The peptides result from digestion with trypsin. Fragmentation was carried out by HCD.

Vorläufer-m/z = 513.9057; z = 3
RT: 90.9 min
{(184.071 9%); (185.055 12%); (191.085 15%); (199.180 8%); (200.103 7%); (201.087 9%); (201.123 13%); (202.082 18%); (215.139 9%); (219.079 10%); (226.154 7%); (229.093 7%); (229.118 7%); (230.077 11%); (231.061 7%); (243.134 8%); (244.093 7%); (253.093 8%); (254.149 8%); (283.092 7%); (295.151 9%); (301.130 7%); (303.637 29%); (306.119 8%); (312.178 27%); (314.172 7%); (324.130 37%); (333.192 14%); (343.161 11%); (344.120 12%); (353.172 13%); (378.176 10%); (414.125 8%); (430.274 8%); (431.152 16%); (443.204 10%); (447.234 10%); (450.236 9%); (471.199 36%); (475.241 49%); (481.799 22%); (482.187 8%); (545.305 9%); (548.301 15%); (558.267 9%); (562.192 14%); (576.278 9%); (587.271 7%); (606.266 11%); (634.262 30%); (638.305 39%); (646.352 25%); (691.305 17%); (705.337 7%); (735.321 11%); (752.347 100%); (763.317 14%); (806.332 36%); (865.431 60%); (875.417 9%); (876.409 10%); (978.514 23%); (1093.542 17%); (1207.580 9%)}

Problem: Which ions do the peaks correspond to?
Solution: 312.178 [y2 +HR], 475.241 [y3 +Y], 638.305 [y4 +Y], 752.347 [y5 +N], 865.431 [y6 +L], 978.514 [y7 +L], 1093.542 [y8 +D], 1207.580 [y9 +N], 219.079 [b2 +MS], 562.192 [b5 +NND], 295.151 [y2-NH3], 735.321 [y5-NH3], 191.085 [a2], 343.161 [int. NDL], 344.120 [int. NND], 431.152 [int. SNND]

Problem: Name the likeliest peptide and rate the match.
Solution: MSNNDLLNYYHR
Probability: 99%
Further peaks fit a co-eluting peptide: ADHFYVDDENWK, 3+, precursor 513.56. Ions: 324.130 [b3], 333.192 [y2], 447.234 [y3], 471.199 [b4], 576.278 [y4], 634.262 [b5], 691.305 [y5], 806.332 [y6]